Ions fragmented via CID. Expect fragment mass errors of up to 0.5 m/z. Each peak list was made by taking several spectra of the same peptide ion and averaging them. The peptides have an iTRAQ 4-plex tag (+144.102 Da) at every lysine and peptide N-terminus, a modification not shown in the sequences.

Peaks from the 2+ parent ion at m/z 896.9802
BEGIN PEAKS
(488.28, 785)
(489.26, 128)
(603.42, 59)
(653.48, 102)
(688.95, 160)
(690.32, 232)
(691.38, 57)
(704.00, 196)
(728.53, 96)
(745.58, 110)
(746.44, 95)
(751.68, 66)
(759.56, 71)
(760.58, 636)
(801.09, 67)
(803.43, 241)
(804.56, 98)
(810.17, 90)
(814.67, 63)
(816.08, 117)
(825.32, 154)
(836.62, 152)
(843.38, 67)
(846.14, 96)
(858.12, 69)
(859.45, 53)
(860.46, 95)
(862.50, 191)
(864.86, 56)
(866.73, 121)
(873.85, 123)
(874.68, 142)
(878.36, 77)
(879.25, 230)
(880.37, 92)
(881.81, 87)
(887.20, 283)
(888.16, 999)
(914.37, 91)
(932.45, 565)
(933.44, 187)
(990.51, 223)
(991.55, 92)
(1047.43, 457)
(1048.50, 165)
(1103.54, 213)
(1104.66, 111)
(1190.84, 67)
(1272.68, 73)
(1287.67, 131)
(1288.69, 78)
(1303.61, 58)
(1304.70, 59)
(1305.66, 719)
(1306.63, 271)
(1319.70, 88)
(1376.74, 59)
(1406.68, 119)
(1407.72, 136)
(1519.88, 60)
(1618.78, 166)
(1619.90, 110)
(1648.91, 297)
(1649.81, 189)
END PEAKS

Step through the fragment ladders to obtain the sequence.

The precursor appears at m/z 896.9802 with charge 2+; its neutral mass is 1791.946 Da.

Reading the y ions from the C-terminus, with water plus a proton (19.018) as the start:
y 488.28: +469.26 = a gap, not read here
y 603.42: +115.14 = D
y 690.32: +86.90 = S
y 803.43: +113.11 = L/I
y 932.45: +129.02 = E
y 1047.43: +114.98 = D
y 1319.70: +272.27 = K(+144.10)
y 1406.68: +86.98 = S
y 1519.88: +113.20 = L/I
Whole peptide (MH+) minus the last y ion: 273.07 = E with the terminal +144.10

b ions read from the N-terminal end; the starting point is a proton (1.007):
b 746.44: +745.43 = a gap, not read here
b 990.51: +244.07 = a gap (could be D + E, or F + P, or L/I + M, or M(+15.99) + P, in either order)
b 1103.54: +113.03 = L/I
b 1305.66: +202.12 = a gap (could be A + M, or C + V, or D + S, or T + T, in either order)
b 1376.74: +71.08 = A
b 1618.78: +242.04 = a gap (could be E + L/I, or N + Q, in either order)
The gap from the last b ion to the whole peptide (MH+, less water) is 156.16, which corresponds to R

The steps fix ELSKDELSDA(242.04 Da)R, where a mass stands for residues that they leave open. Leu and Ile weigh the same, so both are written L.

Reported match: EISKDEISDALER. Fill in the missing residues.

Gap 242.04 -> LE (242.127)
Its calculated mass is 1791.946 Da, and the precursor gives 1791.946.

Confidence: firm
Peak annotations:
488.28 y4+
603.42 y5+ +D
690.32 y6+ +S
803.43 y7+ +I
932.45 y8+ +E
1047.43 y9+ +D
1319.70 y10+ +K
1406.68 y11+ +S
704.00 y11++
1519.88 y12+ +I
760.58 y12++
746.44 b4+
990.51 b6+ +DE
1103.54 b7+ +I
1305.66 b9+ +SD
653.48 b9++
1376.74 b10+ +A
688.95 b10++
745.58 b11++ +L
1618.78 b12+ +E
728.53 b4-H2O+
843.38 b5-H2O+
1287.67 b9-H2O+
888.16 precursor-H2O++
489.26 y4+ isotope
691.38 y6+ isotope
804.56 y7+ isotope
933.44 y8+ isotope
991.55 b6+ isotope
1048.50 y9+ isotope
1104.66 b7+ isotope
1306.63 b9+ isotope
1619.90 b12+ isotope